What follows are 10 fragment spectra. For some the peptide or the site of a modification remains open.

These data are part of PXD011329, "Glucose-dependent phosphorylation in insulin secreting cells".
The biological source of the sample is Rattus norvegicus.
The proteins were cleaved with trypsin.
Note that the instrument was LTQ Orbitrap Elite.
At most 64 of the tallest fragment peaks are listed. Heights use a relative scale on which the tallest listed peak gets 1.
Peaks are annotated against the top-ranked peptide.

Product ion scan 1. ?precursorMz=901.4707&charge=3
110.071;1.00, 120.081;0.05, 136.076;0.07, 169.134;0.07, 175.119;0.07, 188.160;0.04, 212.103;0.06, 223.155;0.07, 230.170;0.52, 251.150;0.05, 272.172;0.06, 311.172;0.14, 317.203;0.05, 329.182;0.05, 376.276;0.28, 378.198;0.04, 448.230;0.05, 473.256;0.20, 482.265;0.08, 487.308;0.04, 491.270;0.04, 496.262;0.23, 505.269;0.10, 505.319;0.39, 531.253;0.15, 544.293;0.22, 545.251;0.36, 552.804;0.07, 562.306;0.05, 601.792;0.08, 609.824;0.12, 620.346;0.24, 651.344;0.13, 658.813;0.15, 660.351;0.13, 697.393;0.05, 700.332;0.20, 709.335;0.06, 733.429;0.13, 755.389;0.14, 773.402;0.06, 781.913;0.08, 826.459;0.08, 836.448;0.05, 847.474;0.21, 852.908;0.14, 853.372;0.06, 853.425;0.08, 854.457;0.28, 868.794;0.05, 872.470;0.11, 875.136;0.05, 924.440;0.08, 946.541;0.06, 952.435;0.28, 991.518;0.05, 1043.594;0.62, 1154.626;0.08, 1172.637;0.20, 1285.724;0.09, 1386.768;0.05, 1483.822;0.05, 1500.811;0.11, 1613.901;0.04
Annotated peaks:
376.276 → y1
505.319 → y2
620.346 → y3
733.429 → y4
847.474 → y5
946.541 → y6
1043.594 → y7
1172.637 → y8
1285.724 → y9
1386.768 → y10
1500.811 → y11
1613.901 → y12
317.203 → b1
853.372 → b6
952.435 → b7
545.251 → b8(2+)
601.792 → b9(2+)
658.813 → b10(2+)
709.335 → b11(2+)
487.308 → y2-H2O
1154.626 → y8-H2O
473.256 → b3-H3PO4
544.293 → b4-H3PO4
755.389 → b6-H3PO4
854.457 → b7-H3PO4
991.518 → b8-H3PO4
496.262 → b8-H3PO4(2+)
552.804 → b9-H3PO4(2+)
609.824 → b10-H3PO4(2+)
660.351 → b11-H3PO4(2+)
700.332 → b11-H2O(2+)
924.440 → a7
212.103 → internal PN
223.155 → internal HI-CO
251.150 → internal HI
311.172 → internal PNV
329.182 → internal INT
448.230 → internal PNVH
110.071 → imm H
230.170 → whole tag
Ranking:
1. (tmt)-SSS(ph)APNVHINTIEPVNIDEK(tmt) - 0.65
2. (tmt)-SS(ph)SAPNVHINTIEPVNIDEK(tmt) - 0.30
Species: Rattus norvegicus

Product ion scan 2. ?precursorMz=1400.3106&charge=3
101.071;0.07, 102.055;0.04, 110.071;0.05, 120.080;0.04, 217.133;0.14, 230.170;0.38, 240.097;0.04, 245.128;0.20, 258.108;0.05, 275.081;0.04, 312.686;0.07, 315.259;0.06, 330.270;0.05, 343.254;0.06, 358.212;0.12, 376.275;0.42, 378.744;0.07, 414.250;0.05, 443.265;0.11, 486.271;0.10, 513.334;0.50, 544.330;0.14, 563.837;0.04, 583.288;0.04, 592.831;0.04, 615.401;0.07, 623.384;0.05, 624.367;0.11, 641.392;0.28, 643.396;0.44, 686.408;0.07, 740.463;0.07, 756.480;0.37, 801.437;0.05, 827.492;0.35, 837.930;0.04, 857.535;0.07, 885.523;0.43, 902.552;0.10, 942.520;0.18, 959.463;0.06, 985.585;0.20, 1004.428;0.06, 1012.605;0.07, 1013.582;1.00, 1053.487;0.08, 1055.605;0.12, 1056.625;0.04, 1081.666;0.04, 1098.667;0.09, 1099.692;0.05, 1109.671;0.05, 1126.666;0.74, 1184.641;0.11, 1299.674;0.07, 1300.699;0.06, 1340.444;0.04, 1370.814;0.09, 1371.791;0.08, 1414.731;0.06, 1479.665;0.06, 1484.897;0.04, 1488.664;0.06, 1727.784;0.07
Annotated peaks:
376.275 → y1
513.334 → y2
641.392 → y3
740.463 → y4
827.492 → y5
414.250 → y5(2+)
942.520 → y6
1055.605 → y7
1184.641 → y8
592.831 → y8(2+)
1299.674 → y9
343.254 → b1
544.330 → b4
643.396 → b5
756.480 → b6
885.523 → b7
1013.582 → b8
1126.666 → b9
623.384 → y3-H2O
624.367 → y3-NH3
312.686 → y3-NH3(2+)
1727.784 → y13-H3PO4
315.259 → a1
615.401 → a5
985.585 → a8
1098.667 → a9
217.133 → internal PF-CO
240.097 → internal EQ-H2O
245.128 → internal PF
258.108 → internal EQ
275.081 → internal NC(cam)
358.212 → internal IPF
486.271 → internal QIPF
101.071 → imm Q
102.055 → imm E
110.071 → imm H
120.080 → imm F
230.170 → whole tag
Ranking:
1. (tmt)-LGGSVLEQIPFLQNC(cam)EDEDS(ph)DEDDELDSVQHK(tmt) - 0.99
Matched intensity: 82%
Cleavages seen: 16 of 31

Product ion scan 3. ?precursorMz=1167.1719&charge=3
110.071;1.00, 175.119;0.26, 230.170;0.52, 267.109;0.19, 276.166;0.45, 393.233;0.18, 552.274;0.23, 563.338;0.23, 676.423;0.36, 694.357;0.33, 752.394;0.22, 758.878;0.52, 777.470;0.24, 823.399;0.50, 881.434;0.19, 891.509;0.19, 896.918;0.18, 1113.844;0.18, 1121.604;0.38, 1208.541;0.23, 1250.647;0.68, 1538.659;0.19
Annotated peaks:
175.119 → y1
276.166 → y2
552.274 → y4
752.394 → y6
881.434 → y7
393.233 → b1
563.338 → b3
676.423 → b4
777.470 → b5
891.509 → b6
1121.604 → b8
1250.647 → b9
694.357 → b10(2+)
758.878 → b11(2+)
823.399 → b12(2+)
896.918 → b13(2+)
1208.541 → y10-H3PO4
1538.659 → y13-H3PO4
267.109 → internal EH
110.071 → imm H
230.170 → whole tag
Ranking:
1. (tmt)-YGLLTNTEEHEEM(ox)ASQDS(ph)EEETVFETR - 0.98
Matched intensity: 98%
Cleavages seen: 16 of 26

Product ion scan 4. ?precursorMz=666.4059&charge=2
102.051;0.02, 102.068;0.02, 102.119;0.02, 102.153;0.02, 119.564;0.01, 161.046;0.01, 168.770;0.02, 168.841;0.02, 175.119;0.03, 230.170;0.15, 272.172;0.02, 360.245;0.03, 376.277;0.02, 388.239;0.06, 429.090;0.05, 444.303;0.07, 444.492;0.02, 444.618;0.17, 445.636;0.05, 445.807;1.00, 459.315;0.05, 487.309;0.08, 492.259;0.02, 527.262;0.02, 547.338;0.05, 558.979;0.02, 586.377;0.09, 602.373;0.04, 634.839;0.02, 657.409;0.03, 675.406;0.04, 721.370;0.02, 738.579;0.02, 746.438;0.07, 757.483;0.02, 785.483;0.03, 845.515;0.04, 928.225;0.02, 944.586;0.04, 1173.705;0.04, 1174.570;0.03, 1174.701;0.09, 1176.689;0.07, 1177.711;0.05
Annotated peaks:
376.277 → y1
547.338 → y4
675.406 → y5
746.438 → y6
845.515 → y7
944.586 → y8
388.239 → b2
487.309 → b3
586.377 → b4
657.409 → b5
785.483 → b6
360.245 → a2
459.315 → a3
757.483 → a6
230.170 → whole tag
Ranking:
1. (tmt)-GTVVAQGGGK(tmt) - 0.99
Matched intensity: 28%
Cleavages seen: 6 of 9
Species: Rattus norvegicus

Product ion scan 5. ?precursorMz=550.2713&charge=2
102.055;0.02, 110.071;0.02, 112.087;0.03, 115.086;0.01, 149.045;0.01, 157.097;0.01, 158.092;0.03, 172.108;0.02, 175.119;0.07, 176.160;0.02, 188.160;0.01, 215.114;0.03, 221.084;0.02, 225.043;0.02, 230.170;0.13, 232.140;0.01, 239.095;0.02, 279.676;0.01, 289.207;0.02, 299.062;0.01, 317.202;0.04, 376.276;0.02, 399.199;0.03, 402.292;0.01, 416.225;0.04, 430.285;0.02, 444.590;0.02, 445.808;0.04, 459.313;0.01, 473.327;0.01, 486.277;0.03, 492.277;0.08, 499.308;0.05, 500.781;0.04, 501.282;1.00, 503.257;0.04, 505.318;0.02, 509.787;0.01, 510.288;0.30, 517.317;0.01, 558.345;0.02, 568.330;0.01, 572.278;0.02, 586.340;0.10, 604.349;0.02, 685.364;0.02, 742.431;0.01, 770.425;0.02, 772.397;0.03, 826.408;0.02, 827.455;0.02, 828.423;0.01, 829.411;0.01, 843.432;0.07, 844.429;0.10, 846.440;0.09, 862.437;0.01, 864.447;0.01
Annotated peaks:
175.119 → y1
232.140 → y2
416.225 → y4
503.257 → y5
317.202 → b1
430.285 → b2
158.092 → y1-NH3
215.114 → y2-NH3
399.199 → y4-NH3
572.278 → y6-H3PO4
685.364 → y7-H3PO4
499.308 → b3-H3PO4
586.340 → b4-H3PO4
770.425 → b6-H3PO4
289.207 → a1
402.292 → a2
501.282 → prec-H3PO4(2+)
112.087 → imm R-NH3
230.170 → whole tag
Ranking:
1. (tmt)-SLS(ph)SPSGR - 0.55
2. (tmt)-SLSS(ph)PSGR - 0.45
Species: Rattus norvegicus

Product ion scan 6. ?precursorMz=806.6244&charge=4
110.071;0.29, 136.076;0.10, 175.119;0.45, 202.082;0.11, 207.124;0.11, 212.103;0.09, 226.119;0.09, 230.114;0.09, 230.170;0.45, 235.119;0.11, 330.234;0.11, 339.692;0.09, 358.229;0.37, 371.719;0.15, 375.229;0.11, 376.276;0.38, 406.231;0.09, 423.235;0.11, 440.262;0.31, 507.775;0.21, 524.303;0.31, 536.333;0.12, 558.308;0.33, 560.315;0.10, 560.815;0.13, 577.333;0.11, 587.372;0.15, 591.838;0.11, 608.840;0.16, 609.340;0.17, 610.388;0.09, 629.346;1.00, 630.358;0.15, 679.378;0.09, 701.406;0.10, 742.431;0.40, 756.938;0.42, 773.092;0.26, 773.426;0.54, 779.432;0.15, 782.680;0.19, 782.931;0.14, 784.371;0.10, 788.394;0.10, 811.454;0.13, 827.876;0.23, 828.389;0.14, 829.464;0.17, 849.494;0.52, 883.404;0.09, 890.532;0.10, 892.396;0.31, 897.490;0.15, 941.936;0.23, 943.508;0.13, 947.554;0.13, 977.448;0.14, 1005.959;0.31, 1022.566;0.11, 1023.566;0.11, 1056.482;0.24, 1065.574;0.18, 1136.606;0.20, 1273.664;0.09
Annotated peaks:
175.119 → y1
558.308 → b4
629.346 → b5
742.431 → b6
829.464 → b7
943.508 → b8
827.876 → y16-H3PO4(2+)
892.396 → y17-H3PO4(2+)
941.936 → y18-H3PO4(2+)
977.448 → y19-H3PO4(2+)
1005.959 → y20-H3PO4(2+)
1056.482 → y21-H3PO4(2+)
811.454 → b7-H2O
212.103 → internal ATG-H2O
230.114 → internal ATG
136.076 → imm Y
230.170 → whole tag
Ranking:
1. (tmt)-AEGAALSNATGAVESTSQAGDRGSVS(ph)SYDR - 0.25
2. (tmt)-AEGAALSNATGAVESTSQAGDRGSVSS(ph)YDR - 0.20
3. (tmt)-AEGAALSNATGAVESTS(ph)QAGDRGSVSSYDR - 0.15
4. (tmt)-AEGAALSNATGAVESTSQAGDRGS(ph)VSSYDR - 0.10

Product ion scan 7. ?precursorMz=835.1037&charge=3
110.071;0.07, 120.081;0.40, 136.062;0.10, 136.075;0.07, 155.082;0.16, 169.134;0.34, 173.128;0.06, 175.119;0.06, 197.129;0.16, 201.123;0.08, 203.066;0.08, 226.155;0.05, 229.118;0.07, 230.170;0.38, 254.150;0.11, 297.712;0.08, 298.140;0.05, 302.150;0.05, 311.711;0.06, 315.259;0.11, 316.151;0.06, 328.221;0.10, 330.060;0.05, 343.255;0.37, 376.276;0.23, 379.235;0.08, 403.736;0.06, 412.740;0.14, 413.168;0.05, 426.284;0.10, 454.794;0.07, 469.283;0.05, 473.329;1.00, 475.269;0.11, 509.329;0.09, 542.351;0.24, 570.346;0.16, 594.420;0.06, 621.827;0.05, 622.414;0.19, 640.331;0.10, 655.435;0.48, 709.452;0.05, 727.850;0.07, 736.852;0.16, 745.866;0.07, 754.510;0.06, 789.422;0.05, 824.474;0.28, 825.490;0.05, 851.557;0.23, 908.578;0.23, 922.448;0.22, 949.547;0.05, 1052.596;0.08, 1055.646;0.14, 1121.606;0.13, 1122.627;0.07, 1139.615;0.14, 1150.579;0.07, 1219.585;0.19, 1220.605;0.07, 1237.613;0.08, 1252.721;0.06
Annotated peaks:
376.276 → y1
473.329 → y2
640.331 → y3
949.547 → y6
475.269 → y6(2+)
343.255 → b1
922.448 → b6
1150.579 → b8
1237.613 → b9
542.351 → y3-H3PO4
655.435 → y4-H3PO4
328.221 → y4-H3PO4(2+)
754.510 → y5-H3PO4
851.557 → y6-H3PO4
426.284 → y6-H3PO4(2+)
908.578 → y7-H3PO4
454.794 → y7-H3PO4(2+)
1055.646 → y8-H3PO4
509.329 → b3-H3PO4
622.414 → b4-H3PO4
709.452 → b5-H3PO4
789.422 → b5-H2O
824.474 → b6-H3PO4
1052.596 → b8-H3PO4
1139.615 → b9-H3PO4
1219.585 → b9-H2O
1252.721 → b10-H3PO4
315.259 → a1
155.082 → internal GP
169.134 → internal PV-CO
173.128 → internal IS-CO
197.129 → internal PV
201.123 → internal IS
203.066 → internal SD
229.118 → internal DL
254.150 → internal GPV
298.140 → internal ISD-H2O
302.150 → internal FGP
316.151 → internal ISD
120.081 → imm F
230.170 → whole tag
Ranking:
1. (tmt)-LPS(ph)ISDLDSIFGPVLS(ph)PK(tmt) - 0.95
Matched intensity: 80%
Cleavages seen: 8 of 17

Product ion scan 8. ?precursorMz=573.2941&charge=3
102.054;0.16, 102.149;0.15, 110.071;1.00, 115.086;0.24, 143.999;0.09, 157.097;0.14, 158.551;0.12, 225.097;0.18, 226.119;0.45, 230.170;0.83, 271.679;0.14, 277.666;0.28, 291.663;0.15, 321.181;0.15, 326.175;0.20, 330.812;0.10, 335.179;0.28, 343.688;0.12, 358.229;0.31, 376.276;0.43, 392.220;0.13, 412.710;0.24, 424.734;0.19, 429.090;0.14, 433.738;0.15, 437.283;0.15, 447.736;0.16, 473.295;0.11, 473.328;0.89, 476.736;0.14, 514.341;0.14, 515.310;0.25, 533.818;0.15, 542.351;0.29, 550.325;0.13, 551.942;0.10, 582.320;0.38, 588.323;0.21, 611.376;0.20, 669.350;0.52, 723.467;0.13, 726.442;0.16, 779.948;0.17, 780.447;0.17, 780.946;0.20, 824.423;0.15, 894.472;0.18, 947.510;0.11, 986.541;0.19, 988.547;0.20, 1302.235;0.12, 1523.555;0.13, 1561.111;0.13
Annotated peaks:
376.276 → y1
473.328 → y2
412.710 → y5(2+)
476.736 → y6(2+)
358.229 → b1
582.320 → b3
291.663 → b3(2+)
669.350 → b4
335.179 → b4(2+)
894.472 → b6
447.736 → b6(2+)
542.351 → y3-H3PO4
271.679 → y3-H3PO4(2+)
726.442 → y5-H3PO4
588.323 → y9-H3PO4(2+)
326.175 → b4-H2O(2+)
225.097 → internal SH
226.119 → internal PQ
110.071 → imm H
230.170 → whole tag
Ranking:
1. (tmt)-QSHSPQPSS(ph)PK(tmt) - 0.98
Matched intensity: 59%
Cleavages seen: 7 of 10
Species: Rattus norvegicus

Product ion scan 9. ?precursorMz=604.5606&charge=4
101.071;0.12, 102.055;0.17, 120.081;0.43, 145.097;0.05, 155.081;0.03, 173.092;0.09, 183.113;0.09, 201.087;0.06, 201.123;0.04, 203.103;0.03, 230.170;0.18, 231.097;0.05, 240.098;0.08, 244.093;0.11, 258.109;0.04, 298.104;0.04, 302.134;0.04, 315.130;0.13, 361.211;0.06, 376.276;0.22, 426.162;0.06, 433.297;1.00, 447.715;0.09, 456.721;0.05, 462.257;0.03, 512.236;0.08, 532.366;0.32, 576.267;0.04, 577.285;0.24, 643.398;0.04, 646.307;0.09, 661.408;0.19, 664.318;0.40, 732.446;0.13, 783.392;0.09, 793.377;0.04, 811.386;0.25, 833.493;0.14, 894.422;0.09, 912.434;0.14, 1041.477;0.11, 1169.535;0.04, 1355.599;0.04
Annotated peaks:
376.276 → y1
433.297 → y2
532.366 → y3
661.408 → y4
732.446 → y5
833.493 → y6
361.211 → b1
462.257 → b2
577.285 → b3
664.318 → b4
811.386 → b5
912.434 → b6
1041.477 → b7
1169.535 → b8
1355.599 → b10
643.398 → y4-H2O
646.307 → b4-H2O
793.377 → b5-H2O
894.422 → b6-H2O
783.392 → a5
145.097 → internal TA-CO
155.081 → internal TA-H2O
173.092 → internal TA
183.113 → internal VT-H2O
201.087 → internal AE
201.123 → internal VT
203.103 → internal TE-CO
231.097 → internal TE
240.098 → internal EQ-H2O
244.093 → internal DQ
258.109 → internal EQ
302.134 → internal TAE
315.130 → internal QAD
101.071 → imm Q
102.055 → imm E
120.081 → imm F
230.170 → whole tag
Ranking:
1. (tmt)-MTDSFTEQADQVTAEVGK(tmt) - 0.99
Matched intensity: 94%
Cleavages seen: 15 of 17
Species: Rattus norvegicus

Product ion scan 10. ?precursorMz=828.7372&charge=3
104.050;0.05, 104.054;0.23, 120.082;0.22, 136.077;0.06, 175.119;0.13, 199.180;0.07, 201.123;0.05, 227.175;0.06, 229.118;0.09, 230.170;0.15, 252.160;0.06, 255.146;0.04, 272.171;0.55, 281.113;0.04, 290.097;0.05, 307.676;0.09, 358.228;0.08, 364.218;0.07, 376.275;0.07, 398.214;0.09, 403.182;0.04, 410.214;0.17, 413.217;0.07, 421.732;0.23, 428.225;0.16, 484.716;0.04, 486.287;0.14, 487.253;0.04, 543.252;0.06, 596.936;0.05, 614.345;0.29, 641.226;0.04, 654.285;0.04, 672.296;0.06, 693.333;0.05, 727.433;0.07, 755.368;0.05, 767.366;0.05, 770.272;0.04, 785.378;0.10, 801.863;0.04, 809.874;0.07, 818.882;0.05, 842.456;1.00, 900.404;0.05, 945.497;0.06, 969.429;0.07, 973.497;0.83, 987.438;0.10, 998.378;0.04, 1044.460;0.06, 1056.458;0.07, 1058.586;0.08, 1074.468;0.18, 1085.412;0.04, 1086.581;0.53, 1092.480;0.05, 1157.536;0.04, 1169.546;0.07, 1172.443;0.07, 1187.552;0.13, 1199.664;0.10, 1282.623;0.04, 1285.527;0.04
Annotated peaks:
175.119 → y1
272.171 → y2
641.226 → y5
770.272 → y6
998.378 → y8
1085.412 → y9
1172.443 → y10
1285.527 → y11
358.228 → b1
486.287 → b2
614.345 → b3
727.433 → b4
842.456 → b5
973.497 → b6
1086.581 → b7
1199.664 → b8
255.146 → y2-NH3
428.225 → y4-H3PO4
543.252 → y5-H3PO4
672.296 → y6-H3PO4
785.378 → y7-H3PO4
900.404 → y8-H3PO4
987.438 → y9-H3PO4
1074.468 → y10-H3PO4
1187.552 → y11-H3PO4
945.497 → a6
1058.586 → a7
199.180 → internal LI-CO
201.123 → internal LS
227.175 → internal LI
229.118 → internal LD
290.097 → internal SSD
403.182 → internal LSSD
104.054 → imm M
230.170 → whole tag
Ranking:
1. (tmt)-QQQLDMLILSSDLEDSS(ph)PR - 0.90
2. (tmt)-QQQLDMLILSSDLEDS(ph)SPR - 0.05
Matched intensity: 73%
Cleavages seen: 15 of 18
Species: Rattus norvegicus